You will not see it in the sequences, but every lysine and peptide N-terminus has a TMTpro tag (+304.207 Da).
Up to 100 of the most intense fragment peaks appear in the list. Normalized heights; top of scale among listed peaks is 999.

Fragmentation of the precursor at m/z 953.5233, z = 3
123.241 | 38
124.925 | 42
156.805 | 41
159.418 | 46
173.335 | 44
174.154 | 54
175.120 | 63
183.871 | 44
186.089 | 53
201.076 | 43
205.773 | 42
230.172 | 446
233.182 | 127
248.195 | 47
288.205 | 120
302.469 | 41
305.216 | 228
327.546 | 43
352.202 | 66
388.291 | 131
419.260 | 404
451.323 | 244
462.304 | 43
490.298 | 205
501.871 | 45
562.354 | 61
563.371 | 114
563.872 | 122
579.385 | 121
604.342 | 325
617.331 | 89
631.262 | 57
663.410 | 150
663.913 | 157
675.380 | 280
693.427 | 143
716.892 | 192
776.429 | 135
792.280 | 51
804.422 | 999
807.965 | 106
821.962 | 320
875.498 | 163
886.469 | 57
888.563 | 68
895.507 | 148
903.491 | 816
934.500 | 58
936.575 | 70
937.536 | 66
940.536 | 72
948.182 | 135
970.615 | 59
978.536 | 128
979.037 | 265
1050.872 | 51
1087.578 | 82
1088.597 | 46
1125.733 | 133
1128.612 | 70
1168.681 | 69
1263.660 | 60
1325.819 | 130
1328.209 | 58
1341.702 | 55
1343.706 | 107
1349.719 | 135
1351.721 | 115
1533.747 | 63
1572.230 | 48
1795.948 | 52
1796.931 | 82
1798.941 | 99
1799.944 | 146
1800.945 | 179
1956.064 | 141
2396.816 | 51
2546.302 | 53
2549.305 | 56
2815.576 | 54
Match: NANAEVPSTTEDAEKNQK (confidence 0.99)
Formula: C102[13C]21H203N27[15N]6O43; Theoretical neutral mass: 2857.5239 Da; Precursor error: +8.4 ppm; Protein: Axin-1 (Axin1, O35625); Position in protein: 610-627; Species: Mus musculus; Precursor neutral mass: 2857.548 Da; Order not fixed by the main ion series: P7-S8, T9-D12, A13-E14
Peak annotations:
| m/z | ion |
|---|---|
| 186.089 | internal-AN |
| 305.216 | cleaved tag |
| 419.260 | b_1 |
| 451.323 | y_1 |
| 462.304 | a_2 |
| 490.298 | b_2 |
| 562.354 | y_2-NH3 |
| 563.371 | y_4^2+ |
| 563.872 | y_4^2+ isotope |
| 579.385 | y_2 |
| 604.342 | b_3 |
| 631.262 | internal-PSTTED |
| 663.410 | y_6^2+ |
| 663.913 | y_6^2+ isotope |
| 675.380 | b_4 |
| 693.427 | y_3 |
| 776.429 | a_5 |
| 804.422 | b_5 |
| 875.498 | a_6 |
| 886.469 | b_6-NH3 |
| 903.491 | b_6 |
| 978.536 | y_12^2+ |
| 979.037 | y_12^2+ isotope |
| 1087.578 | b_8 |
| 1125.733 | y_4 |
| 1325.819 | y_6 |
| 1533.747 | b_12 |
| 1956.064 | y_12 |

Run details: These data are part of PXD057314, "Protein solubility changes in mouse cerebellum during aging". The specimen is from Mus musculus. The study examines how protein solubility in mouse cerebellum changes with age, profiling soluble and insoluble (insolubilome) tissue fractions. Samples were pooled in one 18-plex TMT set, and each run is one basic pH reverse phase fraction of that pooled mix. Sample details: run type: fraction series; material: cerebellum; fraction: 54. enzyme=trypsin. Instrument used: Orbitrap Exploris 480. Fragmentation used: HCD.